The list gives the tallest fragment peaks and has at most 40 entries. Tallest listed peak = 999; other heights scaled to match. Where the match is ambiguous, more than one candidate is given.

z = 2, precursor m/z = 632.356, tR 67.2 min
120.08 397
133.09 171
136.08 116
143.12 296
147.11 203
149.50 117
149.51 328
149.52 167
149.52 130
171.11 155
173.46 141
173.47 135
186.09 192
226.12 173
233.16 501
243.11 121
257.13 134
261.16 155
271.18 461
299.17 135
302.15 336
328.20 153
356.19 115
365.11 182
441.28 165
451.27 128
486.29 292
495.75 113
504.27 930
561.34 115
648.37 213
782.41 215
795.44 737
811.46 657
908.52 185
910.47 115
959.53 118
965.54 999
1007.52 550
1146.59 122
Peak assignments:
561.34	y5
648.37	y6 +S
795.44	y7 +F
908.52	y8 +I
965.54	y9 +G
186.09	b3 +GAG
299.17	b4 +I
356.19	b5 +G
451.27	b6-H2O
271.18	a4
328.20	a5
120.08	imm F
Possible peptides:
  GAGIGIFSSLVSR	99%
Chemical formula: C56H94N16O17
Bond coverage: 6 of 12
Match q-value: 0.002

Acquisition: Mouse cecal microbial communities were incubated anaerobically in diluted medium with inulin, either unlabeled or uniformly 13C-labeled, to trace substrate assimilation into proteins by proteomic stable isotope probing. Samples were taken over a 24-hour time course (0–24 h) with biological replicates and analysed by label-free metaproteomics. The protease used was trypsin. Acquisition: HCD on Orbitrap Fusion.